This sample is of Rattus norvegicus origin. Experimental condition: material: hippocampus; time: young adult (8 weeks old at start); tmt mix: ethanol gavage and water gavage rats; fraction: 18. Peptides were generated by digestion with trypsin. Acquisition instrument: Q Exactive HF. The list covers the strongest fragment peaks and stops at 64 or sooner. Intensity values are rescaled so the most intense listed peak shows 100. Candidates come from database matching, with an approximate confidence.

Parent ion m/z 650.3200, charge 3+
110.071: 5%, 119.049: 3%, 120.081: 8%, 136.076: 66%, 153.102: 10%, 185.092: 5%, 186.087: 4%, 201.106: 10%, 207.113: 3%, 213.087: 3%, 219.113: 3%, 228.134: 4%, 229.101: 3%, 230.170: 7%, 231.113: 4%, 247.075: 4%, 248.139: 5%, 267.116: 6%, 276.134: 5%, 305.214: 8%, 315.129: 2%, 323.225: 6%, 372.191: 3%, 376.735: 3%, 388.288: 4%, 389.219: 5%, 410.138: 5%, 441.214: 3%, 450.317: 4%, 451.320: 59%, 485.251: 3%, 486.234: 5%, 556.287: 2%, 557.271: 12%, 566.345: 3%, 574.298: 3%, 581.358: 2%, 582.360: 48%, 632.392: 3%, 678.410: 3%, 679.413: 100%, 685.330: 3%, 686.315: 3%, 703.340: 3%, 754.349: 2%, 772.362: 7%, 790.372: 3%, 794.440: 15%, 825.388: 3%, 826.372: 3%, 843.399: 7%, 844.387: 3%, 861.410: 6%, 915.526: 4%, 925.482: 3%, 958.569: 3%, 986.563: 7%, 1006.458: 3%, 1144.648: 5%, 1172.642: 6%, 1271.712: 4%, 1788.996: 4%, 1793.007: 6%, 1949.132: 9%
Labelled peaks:
- 451.32: y1 +K(tmtpro)
- 582.36: y2 +M
- 679.41: y3 +P
- 794.44: y4 +D
- 925.48: y5 +M
- 276.13: b2 +QF
- 389.22: b3 +L
- 574.30: b5 +NA
- 703.34: b6 +E
- 790.37: b7 +S
- 861.41: b8 +A
- 372.19: b3-17
- 485.25: b4-18
- 486.23: b4-17
- 556.29: b5-18
- 557.27: b5-17
- 685.33: b6-18
- 686.32: b6-17
- 772.36: b7-18
- 843.40: b8-18
- 844.39: b8-17
- 1006.46: b9-18
- 248.14: a2
- 185.09: int. DP-28
- 186.09: int. NA
- 201.11: int. PM-28
- 213.09: int. DP
- 228.13: int. LN
- 229.10: int. PM
- 247.08: int. MD
- 315.13: int. NAE
- 410.14: int. YMD
- 120.08: imm(F)
- 136.08: imm(Y)
- 305.21: cleaved tag
Top candidate: QFLNAESAYMDPMK(tmtpro) (prob. 99%)
Modified residues: a TMTpro tag on K14; Explained intensity: 77%; Bond coverage: 11 of 13; Taxon: Rattus norvegicus; Measured neutral mass: 1947.938 Da; Order not shown by the fragments: Q1-F2, N4-A5